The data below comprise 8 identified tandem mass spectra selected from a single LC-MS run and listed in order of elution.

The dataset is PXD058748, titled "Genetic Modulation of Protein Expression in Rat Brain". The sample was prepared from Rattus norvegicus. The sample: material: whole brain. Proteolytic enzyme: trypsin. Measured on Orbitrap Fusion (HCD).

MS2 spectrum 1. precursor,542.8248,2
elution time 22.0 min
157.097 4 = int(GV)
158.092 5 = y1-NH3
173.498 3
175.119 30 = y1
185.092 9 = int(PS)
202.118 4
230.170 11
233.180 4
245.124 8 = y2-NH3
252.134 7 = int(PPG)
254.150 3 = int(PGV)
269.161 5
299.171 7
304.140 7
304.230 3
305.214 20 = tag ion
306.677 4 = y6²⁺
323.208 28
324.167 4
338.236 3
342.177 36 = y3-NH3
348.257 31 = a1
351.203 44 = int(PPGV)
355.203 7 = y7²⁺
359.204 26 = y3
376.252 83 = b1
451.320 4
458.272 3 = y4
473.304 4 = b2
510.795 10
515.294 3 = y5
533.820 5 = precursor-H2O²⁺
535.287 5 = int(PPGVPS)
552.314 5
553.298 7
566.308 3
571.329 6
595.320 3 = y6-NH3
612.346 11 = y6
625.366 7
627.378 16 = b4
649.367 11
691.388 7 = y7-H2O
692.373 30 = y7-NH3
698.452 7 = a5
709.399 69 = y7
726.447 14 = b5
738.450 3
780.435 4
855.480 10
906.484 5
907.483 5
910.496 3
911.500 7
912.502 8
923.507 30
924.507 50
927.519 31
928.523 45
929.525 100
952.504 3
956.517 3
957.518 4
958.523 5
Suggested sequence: [TMTpro]-APPGVPSR
Assignment confidence: near certain, 99%
Chemical formula: C42[13C]7H82N12[15N]2O13; Calculated mass: 1083.6361 Da

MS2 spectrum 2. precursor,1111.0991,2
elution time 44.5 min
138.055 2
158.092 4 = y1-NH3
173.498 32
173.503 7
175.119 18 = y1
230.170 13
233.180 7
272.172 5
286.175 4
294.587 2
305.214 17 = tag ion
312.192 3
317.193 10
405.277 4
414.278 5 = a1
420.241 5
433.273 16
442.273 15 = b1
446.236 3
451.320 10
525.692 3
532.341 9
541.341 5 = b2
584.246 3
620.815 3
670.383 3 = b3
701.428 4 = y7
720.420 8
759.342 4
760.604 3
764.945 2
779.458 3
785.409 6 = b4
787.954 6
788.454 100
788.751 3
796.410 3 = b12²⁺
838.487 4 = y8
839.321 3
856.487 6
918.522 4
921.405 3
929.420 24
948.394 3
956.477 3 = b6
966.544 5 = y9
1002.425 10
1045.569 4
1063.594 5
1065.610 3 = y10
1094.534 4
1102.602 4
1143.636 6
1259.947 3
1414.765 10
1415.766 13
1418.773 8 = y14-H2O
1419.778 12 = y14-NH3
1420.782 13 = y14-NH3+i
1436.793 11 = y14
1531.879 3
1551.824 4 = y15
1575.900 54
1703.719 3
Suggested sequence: [TMTpro]-HVEDGNVTVQHAALSALR
Assignment confidence: near certain, 99%
Chemical formula: C89[13C]7H158N28[15N]2O30; Calculated mass: 2220.1936 Da

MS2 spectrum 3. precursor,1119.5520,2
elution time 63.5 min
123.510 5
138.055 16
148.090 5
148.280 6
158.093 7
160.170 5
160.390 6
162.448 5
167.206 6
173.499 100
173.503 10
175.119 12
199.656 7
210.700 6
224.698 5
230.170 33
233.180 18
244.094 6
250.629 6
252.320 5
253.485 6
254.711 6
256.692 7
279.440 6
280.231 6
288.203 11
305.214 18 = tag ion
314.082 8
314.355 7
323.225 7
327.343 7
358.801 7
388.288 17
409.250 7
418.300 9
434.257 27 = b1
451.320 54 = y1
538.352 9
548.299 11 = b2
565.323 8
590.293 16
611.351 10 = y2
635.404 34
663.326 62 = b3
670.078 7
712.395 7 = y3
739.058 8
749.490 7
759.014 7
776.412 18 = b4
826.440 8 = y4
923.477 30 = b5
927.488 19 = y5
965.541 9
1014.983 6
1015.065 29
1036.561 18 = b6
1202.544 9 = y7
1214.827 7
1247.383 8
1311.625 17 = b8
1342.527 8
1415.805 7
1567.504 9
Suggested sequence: [TMTpro]-ENDLFLC[Carbamidomethyl]DTNTC[Carbamidomethyl]K[TMTpro]
Assignment confidence: near certain, 99%
Chemical formula: C82[13C]14H154N20[15N]4O32S2; Calculated mass: 2237.0954 Da

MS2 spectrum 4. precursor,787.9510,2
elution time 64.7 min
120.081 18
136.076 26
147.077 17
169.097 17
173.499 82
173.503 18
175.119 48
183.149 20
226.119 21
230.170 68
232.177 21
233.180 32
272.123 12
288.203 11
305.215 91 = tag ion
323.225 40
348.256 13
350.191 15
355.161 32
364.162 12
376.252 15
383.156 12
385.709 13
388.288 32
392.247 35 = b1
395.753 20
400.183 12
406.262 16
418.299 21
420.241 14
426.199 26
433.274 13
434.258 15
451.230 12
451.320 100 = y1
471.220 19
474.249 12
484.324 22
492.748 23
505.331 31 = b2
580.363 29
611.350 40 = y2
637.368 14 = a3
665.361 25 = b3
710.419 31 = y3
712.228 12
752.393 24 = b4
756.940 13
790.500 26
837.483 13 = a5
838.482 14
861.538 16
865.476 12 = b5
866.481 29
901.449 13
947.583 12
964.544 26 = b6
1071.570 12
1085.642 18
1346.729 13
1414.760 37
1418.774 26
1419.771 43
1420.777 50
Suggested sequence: [TMTpro]-SLC[Carbamidomethyl]SLVC[Carbamidomethyl]K[TMTpro]
Assignment confidence: near certain, 99%
Chemical formula: C55[13C]14H121N13[15N]4O19S2; Calculated mass: 1573.8817 Da

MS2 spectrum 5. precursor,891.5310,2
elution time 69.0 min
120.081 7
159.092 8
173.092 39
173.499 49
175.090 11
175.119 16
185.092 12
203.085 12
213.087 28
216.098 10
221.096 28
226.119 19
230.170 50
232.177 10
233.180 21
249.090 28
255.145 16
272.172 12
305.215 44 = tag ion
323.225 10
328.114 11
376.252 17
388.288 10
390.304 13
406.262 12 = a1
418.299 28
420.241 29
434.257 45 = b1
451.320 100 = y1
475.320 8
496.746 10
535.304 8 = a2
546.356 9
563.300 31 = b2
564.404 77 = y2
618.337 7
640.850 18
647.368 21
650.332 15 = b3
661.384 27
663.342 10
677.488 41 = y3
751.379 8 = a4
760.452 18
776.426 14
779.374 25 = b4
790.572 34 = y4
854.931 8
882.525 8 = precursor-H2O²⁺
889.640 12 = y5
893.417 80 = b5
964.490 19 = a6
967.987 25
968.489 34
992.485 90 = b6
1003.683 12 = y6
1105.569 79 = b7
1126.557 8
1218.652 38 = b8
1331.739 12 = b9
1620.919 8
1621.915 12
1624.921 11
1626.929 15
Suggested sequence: [TMTpro]-EESENVLILK[TMTpro]
Assignment confidence: near certain, 99%
Chemical formula: C67[13C]14H138N14[15N]4O25; Calculated mass: 1781.0432 Da

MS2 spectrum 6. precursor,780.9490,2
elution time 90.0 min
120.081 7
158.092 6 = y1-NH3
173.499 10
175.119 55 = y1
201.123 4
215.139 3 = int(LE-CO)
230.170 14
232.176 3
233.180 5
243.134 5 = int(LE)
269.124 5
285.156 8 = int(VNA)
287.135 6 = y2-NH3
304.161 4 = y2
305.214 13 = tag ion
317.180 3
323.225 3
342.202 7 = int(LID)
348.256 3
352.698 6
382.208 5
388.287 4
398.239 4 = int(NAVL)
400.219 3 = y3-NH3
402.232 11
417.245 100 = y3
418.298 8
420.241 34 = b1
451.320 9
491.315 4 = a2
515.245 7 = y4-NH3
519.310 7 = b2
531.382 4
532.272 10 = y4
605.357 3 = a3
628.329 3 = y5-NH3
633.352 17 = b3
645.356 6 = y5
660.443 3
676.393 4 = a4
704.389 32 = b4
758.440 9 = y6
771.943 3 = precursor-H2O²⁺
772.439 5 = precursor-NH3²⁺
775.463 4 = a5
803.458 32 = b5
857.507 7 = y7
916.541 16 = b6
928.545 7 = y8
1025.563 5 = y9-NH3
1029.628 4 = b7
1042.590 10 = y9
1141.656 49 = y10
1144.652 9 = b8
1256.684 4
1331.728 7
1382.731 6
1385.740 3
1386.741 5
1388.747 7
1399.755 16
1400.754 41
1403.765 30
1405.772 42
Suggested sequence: [TMTpro]-DVNAVLIDLER
Assignment confidence: near certain, 99%
Chemical formula: C62[13C]7H118N16[15N]2O22; Calculated mass: 1559.8844 Da

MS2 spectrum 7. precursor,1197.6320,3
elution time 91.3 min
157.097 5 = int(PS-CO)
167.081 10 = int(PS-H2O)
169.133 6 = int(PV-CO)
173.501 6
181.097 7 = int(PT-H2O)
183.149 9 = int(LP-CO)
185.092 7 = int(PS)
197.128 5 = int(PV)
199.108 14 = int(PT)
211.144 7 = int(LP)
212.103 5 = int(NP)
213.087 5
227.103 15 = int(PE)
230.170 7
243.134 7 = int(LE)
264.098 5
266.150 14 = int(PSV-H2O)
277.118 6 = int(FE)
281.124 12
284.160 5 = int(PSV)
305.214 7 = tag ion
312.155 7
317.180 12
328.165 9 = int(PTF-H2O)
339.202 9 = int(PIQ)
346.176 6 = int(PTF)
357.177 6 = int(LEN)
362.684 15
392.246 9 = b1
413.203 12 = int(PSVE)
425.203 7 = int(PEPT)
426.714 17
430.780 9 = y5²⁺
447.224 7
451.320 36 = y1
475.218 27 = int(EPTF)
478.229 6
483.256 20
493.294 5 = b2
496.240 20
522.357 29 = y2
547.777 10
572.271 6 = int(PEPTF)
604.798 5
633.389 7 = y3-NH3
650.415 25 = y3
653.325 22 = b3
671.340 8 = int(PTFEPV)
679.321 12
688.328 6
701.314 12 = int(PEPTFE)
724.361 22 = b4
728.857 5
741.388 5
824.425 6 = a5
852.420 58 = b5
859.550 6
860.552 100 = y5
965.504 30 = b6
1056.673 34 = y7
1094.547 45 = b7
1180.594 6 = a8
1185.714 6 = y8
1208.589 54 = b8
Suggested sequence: [TMTpro]-STC[Carbamidomethyl]AQLENPSVETLPEPTFEPVPIQAK[TMTpro]
Assignment confidence: near certain, 99%
Chemical formula: C147[13C]14H258N34[15N]4O51S; Calculated mass: 3589.8835 Da

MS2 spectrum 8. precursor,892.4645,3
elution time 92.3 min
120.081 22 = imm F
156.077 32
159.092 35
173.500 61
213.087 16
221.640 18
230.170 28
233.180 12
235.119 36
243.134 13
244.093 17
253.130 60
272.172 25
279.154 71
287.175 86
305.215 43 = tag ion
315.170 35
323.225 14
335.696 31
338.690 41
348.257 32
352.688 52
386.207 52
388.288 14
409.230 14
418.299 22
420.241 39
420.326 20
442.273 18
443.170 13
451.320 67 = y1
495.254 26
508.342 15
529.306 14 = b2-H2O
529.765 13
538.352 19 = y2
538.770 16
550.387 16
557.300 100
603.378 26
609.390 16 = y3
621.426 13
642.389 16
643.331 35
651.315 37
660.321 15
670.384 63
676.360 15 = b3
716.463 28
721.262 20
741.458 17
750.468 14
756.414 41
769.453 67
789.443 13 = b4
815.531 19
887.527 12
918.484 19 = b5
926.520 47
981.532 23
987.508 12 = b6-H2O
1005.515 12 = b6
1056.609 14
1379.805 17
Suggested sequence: [TMTpro]-NQELESVDEGLLQFC[Carbamidomethyl]ASK[TMTpro]
Assignment confidence: very likely, 90%
Chemical formula: C103[13C]14H189N25[15N]4O39S; Calculated mass: 2674.3769 Da